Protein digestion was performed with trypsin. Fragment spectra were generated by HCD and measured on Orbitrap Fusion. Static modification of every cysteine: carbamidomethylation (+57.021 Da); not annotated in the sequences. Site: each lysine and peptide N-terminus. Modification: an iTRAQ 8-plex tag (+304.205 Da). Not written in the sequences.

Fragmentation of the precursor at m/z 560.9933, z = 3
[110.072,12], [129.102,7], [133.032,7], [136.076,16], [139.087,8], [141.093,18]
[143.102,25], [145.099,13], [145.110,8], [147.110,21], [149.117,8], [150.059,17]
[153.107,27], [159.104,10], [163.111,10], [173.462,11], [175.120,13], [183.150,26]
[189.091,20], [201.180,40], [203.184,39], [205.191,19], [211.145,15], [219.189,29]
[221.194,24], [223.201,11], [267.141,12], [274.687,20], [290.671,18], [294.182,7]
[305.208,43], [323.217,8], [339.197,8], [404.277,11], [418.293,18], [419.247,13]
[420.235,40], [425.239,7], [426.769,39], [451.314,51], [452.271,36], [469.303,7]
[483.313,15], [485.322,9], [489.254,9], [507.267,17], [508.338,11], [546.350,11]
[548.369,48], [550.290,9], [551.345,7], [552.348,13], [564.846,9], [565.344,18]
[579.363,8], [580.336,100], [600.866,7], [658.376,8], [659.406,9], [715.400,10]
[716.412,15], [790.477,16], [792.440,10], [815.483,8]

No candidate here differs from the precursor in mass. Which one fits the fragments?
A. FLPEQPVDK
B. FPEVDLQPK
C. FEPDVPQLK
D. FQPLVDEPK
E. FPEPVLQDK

Option D.

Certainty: 0.99
Peak identities: y2^2 = 274.687; int. PLVD = 425.239; y1 = 451.314; b1 = 452.271; y2 = 548.369; a2 = 552.348; b2 = 580.336; y3-H2O = 659.406; b4 = 790.477; y4 = 792.440